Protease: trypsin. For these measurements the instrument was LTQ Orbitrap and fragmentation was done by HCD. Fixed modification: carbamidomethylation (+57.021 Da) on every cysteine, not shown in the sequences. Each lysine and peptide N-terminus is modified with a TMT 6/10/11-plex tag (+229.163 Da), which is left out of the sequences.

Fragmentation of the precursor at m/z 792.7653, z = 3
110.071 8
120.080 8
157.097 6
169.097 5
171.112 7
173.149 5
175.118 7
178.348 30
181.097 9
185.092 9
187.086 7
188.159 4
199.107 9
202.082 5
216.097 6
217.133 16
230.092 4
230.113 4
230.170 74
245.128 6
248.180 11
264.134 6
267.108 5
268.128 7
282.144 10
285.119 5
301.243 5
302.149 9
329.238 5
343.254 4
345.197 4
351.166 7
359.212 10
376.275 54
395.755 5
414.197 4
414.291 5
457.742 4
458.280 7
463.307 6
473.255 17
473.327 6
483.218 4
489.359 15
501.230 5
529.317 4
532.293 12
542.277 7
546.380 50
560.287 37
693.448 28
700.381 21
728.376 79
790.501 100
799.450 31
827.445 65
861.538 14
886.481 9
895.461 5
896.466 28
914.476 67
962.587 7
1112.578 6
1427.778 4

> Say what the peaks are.
376.275 -> y1+ | 489.359 -> y2+ | 546.380 -> y3+ | 693.448 -> y4+ | 790.501 -> y5+ | 395.755 -> y5++ | 861.538 -> y6+ | 962.587 -> y7+ | 359.212 -> b1+ | 473.255 -> b2+ | 560.287 -> b3+ | 728.376 -> b5+ | 827.445 -> b6+ | 914.476 -> b7+ | 1112.578 -> b9+ | 542.277 -> b3-H2O+ | 896.466 -> b7-H2O+ | 532.293 -> a3+ | 700.381 -> a5+ | 799.450 -> a6+ | 886.481 -> a7+ | 157.097 -> int(SP-CO) | 169.097 -> int(PA) | 171.112 -> int(AV) | 181.097 -> int(PT-H2O) | 185.092 -> int(SP) | 199.107 -> int(PT) | 202.082 -> int(NS) | 216.097 -> int(TN) | 217.133 -> int(PF-CO) | 245.128 -> int(PF) | 302.149 -> int(PFG) | 414.197 -> int(PTTN) | 501.230 -> int(PTTNS) | 120.080 -> immonium F | 230.170 -> intact tag

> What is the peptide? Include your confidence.
ENSPAVSPTTNSTAPFGLK (very high)

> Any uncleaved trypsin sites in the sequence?
None.

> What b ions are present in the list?
b1, b2, b3, b5, b6, b7 and b9.

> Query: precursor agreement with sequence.
Since the calculated m/z is 792.7652, the error works out to +0.1 ppm.